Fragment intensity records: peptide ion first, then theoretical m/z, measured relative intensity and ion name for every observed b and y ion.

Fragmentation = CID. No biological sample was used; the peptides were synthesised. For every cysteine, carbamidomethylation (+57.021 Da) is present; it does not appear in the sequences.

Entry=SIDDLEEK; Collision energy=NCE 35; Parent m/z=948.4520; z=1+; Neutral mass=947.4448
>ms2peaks
633.309 = 100% "y5"
518.282 = 66% "y4"
802.346 = 63% "b7"
748.336 = 61% "y6"
544.261 = 26% "b5"
405.198 = 22% "y3"
431.177 = 20% "b4"
673.304 = 20% "b6"
276.155 = 6% "y2"
316.150 = 2% "b3"
861.420 = 2% "y7"

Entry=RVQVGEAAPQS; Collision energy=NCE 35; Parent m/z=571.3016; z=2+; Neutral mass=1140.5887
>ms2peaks
811.442 = 100% "b8"
331.161 = 49% "y3"
518.780 = 19% "b10(2+)"
740.405 = 13% "b7"
402.198 = 9% "y4"
669.368 = 6% "b6"
483.304 = 5% "b4"
473.235 = 3% "y5"
659.299 = 3% "y7"
384.235 = 2% "b3"
406.225 = 2% "b8(2+)"
454.751 = 2% "b9(2+)"
540.325 = 2% "b5"
758.368 = 2% "y8"

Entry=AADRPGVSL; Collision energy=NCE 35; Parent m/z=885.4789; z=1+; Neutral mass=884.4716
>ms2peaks
628.378 = 100% "y6"
414.210 = 26% "b4"
472.277 = 17% "y5"
754.384 = 13% "b8"
667.352 = 6% "b7"
743.405 = 5% "y7"

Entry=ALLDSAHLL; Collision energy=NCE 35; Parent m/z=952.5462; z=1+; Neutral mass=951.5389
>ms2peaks
821.452 = 100% "b8"
708.367 = 47% "b7"
382.245 = 9% "y3"
540.314 = 4% "y5"
655.341 = 4% "y6"
768.425 = 4% "y7"
571.309 = 3% "b6"
453.282 = 2% "y4"

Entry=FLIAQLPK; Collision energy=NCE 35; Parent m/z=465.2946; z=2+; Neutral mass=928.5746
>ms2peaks
669.429 = 100% "y6"
261.160 = 59% "b2"
556.345 = 44% "y5"
485.308 = 41% "y4"
445.281 = 26% "b4"
374.244 = 25% "b3"
335.218 = 9% "y6(2+)"
147.113 = 4% "y1"
782.513 = 4% "y7"
783.476 = 3% "b7"
243.158 = 1% "y4(2+)"

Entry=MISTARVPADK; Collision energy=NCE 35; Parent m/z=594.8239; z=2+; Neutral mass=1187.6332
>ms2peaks
944.516 = 100% "y9"
759.418 = 50% "b7"
472.762 = 46% "y9(2+)"
1042.535 = 43% "b10"
430.230 = 41% "y4"
529.298 = 29% "y5"
927.508 = 23% "b9"
660.350 = 17% "b6"
857.484 = 16% "y8"
756.436 = 14% "y7"
245.132 = 12% "b2"
685.399 = 10% "y6"
262.140 = 9% "y2"
1057.600 = 5% "y10"
332.164 = 4% "b3"
429.246 = 4% "y8(2+)"
333.177 = 3% "y3"
464.258 = 2% "b9(2+)"
856.471 = 2% "b8"
521.771 = 1% "b10(2+)"